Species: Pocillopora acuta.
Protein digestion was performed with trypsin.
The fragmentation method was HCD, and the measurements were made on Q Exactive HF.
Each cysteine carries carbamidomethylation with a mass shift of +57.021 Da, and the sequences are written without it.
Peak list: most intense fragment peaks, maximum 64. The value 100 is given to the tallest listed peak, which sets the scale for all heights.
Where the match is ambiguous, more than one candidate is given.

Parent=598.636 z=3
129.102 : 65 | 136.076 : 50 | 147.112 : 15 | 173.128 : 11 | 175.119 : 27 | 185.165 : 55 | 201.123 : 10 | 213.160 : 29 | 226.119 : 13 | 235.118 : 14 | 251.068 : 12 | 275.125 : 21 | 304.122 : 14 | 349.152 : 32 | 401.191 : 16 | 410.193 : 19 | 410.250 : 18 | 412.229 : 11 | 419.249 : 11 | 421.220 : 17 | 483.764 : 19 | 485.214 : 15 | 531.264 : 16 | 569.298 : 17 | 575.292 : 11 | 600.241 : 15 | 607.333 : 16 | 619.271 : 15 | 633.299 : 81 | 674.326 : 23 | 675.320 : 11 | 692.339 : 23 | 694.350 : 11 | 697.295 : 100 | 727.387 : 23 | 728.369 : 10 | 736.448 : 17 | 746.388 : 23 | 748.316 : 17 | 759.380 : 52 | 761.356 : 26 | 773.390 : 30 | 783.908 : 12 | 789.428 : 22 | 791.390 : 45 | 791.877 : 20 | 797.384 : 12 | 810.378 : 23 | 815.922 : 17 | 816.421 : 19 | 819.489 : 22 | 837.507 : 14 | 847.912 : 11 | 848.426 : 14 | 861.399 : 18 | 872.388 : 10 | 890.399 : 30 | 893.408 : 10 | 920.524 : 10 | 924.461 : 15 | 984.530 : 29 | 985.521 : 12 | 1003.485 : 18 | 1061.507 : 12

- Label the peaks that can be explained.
  175.12 (y1 +R), 485.21 (y3 +M(ox)Y), 600.24 (y4 +D), 697.30 (y5 +P), 349.15 (y5²⁺), 810.38 (y6 +L), 791.39 (y13²⁺), 847.91 (y14²⁺ +L), 213.16 (b2 +VL), 736.45 (b7), 837.51 (b8 +T), 419.25 (b8²⁺), 984.53 (b9 +M(ox)), 421.22 (y3-CH4SO), 633.30 (y5-CH4SO), 746.39 (y6-CH4SO), 759.38 (y13-CH4SO²⁺), 815.92 (y14-CH4SO²⁺), 819.49 (b8-H2O), 410.25 (b8-H2O²⁺), 920.52 (b9-CH4SO), 483.76 (b9-H2O²⁺), 185.17 (a2), 136.08 (immonium Y), 816.42 (y14-CH4SO²⁺+i)

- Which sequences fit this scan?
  {"VLARPQATM(ox)LPDM(ox)YR": 0.99}

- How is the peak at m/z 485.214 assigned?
  Ion: y3. m/z: 485.214. Corresponds to the last 3 residues (MYR), charge 1+.